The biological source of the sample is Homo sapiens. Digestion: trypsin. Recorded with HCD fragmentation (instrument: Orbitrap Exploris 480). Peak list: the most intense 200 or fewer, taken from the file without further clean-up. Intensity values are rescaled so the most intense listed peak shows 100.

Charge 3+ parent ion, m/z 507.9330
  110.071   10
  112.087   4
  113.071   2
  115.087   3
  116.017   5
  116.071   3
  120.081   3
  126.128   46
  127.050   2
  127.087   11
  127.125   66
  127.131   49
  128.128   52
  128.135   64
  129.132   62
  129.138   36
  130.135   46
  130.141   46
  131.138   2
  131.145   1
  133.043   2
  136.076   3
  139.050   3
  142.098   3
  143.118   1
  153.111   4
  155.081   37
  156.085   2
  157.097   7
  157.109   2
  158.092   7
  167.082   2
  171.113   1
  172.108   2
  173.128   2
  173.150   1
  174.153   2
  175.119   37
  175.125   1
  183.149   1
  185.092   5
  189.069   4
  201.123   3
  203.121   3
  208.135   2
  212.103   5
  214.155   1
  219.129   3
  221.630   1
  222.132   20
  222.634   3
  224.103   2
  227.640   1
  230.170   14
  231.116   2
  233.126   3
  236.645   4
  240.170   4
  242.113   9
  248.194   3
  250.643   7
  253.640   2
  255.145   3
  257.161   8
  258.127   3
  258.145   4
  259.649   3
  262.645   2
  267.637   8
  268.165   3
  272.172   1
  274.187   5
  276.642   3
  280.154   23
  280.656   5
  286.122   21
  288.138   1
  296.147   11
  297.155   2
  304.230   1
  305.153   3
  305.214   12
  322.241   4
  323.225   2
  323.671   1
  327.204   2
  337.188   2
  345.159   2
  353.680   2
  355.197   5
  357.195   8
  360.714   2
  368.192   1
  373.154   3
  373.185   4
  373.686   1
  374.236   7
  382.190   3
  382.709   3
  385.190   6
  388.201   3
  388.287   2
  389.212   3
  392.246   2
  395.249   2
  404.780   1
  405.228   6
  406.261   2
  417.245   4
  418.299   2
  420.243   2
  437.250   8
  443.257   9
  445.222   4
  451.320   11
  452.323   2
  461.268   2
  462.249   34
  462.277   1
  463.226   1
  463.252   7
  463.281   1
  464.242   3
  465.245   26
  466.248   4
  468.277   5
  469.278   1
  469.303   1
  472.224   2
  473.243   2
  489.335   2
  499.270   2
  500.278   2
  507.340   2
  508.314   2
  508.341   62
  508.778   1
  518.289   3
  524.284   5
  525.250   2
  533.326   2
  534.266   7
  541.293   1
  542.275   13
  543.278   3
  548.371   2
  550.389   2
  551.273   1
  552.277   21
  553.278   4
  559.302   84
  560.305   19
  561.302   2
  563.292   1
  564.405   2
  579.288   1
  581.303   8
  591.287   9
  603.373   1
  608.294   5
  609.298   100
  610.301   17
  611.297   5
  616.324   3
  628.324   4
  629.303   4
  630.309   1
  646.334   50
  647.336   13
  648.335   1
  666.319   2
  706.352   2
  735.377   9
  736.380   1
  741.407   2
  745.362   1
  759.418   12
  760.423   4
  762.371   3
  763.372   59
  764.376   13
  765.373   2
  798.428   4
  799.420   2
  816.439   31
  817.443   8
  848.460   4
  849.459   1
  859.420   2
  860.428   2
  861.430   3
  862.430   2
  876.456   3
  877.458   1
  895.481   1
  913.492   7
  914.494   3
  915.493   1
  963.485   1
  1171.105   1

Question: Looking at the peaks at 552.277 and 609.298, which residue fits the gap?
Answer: The interval measures 57.021 and matches glycine (G), residue mass 57.021.

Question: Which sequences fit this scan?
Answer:
#1 [TMTpro]-C[Carbamidomethyl]SGPGLSPGMVR: very high

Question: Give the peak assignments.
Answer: {"175.119": "y1 +R", "274.187": "y2 +V", "405.228": "y3 +M", "462.249": "y4 +G", "559.302": "y5 +P", "280.154": "y5(2+)", "646.334": "y6 +S", "323.671": "y6(2+)", "759.418": "y7 +L", "816.439": "y8 +G", "913.492": "y9 +P", "465.245": "b1 +[TMTpro]-C[Carbamidomethyl]", "552.277": "b2 +S", "609.298": "b3 +G", "706.352": "b4 +P", "763.372": "b5 +G", "876.456": "b6 +L", "963.485": "b7 +S", "157.109": "y1-18", "158.092": "y1-17", "257.161": "y2-17", "388.201": "y3-17", "445.222": "y4-17", "542.275": "y5-17", "628.324": "y6-18", "629.303": "y6-17", "741.407": "y7-18", "798.428": "y8-18", "799.420": "y8-17", "895.481": "y9-18", "534.266": "b2-18", "591.287": "b3-18", "745.362": "b5-18", "437.250": "a1", "524.284": "a2", "581.303": "a3", "735.377": "a5", "848.460": "a6", "127.087": "GP-28 internal", "143.118": "GL-28 internal", "155.081": "GP internal", "157.097": "SP-28 internal", "167.082": "SP-18 internal", "171.113": "GL internal", "173.128": "LS-28 internal", "185.092": "SP internal", "189.069": "GM internal", "201.123": "LS internal", "203.121": "MV-28 internal", "212.103": "GPG internal", "224.103": "SGP-18 internal", "231.116": "MV internal", "242.113": "SGP internal", "258.145": "GLS internal", "268.165": "PGL internal", "286.122": "PGM internal", "288.138": "GMV internal", "355.197": "PGLS internal", "373.154": "SPGM internal", "385.190": "PGMV internal", "112.087": "R-17 immonium", "133.043": "C(cam) immonium", "305.214": "tag ion", "126.128": "tag reporter", "127.125": "tag reporter", "127.131": "tag reporter", "128.128": "tag reporter", "128.135": "tag reporter", "129.132": "tag reporter", "129.138": "tag reporter", "130.135": "tag reporter", "130.141": "tag reporter", "131.138": "tag reporter", "131.145": "tag reporter", "156.085": "GP internal iso1", "280.656": "y5(2+) iso1", "463.252": "y4 iso1", "466.248": "b1 iso1", "543.278": "y5-17 iso1", "553.278": "b2 iso1", "560.305": "y5 iso1", "610.301": "b3 iso1", "630.309": "y6-17 iso1", "647.336": "y6 iso1", "648.335": "y6 iso2", "736.380": "a5 iso1", "760.423": "y7 iso1", "764.376": "b5 iso1", "765.373": "b5 iso2", "817.443": "y8 iso1", "849.459": "a6 iso1", "877.458": "b6 iso1", "914.494": "y9 iso1", "915.493": "y9 iso2"}

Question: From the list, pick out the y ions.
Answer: y1, y2, y3, y4, y5, y6, y7, y8 and y9.

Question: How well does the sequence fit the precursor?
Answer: m/z calculated: 507.9327. Resulting error: +0.5 ppm.

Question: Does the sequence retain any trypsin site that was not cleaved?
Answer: Count: 0.

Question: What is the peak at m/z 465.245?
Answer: The ion at m/z 465.245 is b1, corresponding to the first residue (C), charge 1+.